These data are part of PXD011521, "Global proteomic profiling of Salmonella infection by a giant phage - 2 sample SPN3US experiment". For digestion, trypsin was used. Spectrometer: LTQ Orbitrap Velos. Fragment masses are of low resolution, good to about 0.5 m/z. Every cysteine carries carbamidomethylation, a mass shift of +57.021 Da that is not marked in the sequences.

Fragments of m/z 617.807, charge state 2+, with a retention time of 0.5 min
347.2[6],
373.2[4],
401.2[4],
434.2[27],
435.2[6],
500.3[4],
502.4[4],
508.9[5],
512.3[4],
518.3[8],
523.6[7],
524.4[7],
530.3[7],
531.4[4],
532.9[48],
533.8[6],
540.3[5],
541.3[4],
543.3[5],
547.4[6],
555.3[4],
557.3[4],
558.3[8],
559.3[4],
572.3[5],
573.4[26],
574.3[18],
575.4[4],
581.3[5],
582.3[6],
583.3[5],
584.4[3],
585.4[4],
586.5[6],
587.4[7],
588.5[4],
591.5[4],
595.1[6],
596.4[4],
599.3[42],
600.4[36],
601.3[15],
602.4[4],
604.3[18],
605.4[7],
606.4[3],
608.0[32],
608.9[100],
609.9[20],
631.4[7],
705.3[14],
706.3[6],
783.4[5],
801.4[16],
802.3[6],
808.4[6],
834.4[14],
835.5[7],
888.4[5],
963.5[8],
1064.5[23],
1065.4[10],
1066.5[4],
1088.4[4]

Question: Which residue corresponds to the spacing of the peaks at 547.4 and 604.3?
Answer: Measured gap 56.9 versus residue mass 57.0: a match to glycine (G).

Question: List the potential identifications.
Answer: AVTEETGISAEK (confident, 99%)

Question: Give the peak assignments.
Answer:
| m/z | ion |
|---|---|
| 347.2 | y3 |
| 434.2 | y4 |
| 547.4 | y5 |
| 604.3 | y6 |
| 705.3 | y7 |
| 834.4 | y8 |
| 963.5 | y9 |
| 1064.5 | y10 |
| 532.9 | y10^2+ |
| 401.2 | b4 |
| 631.4 | b6 |
| 801.4 | b8 |
| 888.4 | b9 |
| 1088.4 | b11 |
| 573.4 | y11-18^2+ |
| 512.3 | b5-18 |
| 783.4 | b8-18 |
| 373.2 | a4 |
| 608.9 | precursor-18^2+ |
| 435.2 | y4 isotope |
| 605.4 | y6 isotope |
| 706.3 | y7 isotope |
| 802.3 | b8 isotope |
| 835.5 | y8 isotope |
| 1065.4 | y10 isotope |

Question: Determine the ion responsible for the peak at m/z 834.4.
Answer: For m/z 834.4, the assignment is y8: the last 8 residues (ETGISAEK), charge 1+.

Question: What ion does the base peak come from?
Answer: Identity of m/z 608.9: precursor-18^2+ - the whole peptide after loss of water.

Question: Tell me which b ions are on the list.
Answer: b4, b6, b8, b9 and b11.

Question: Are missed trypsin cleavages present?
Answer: None present.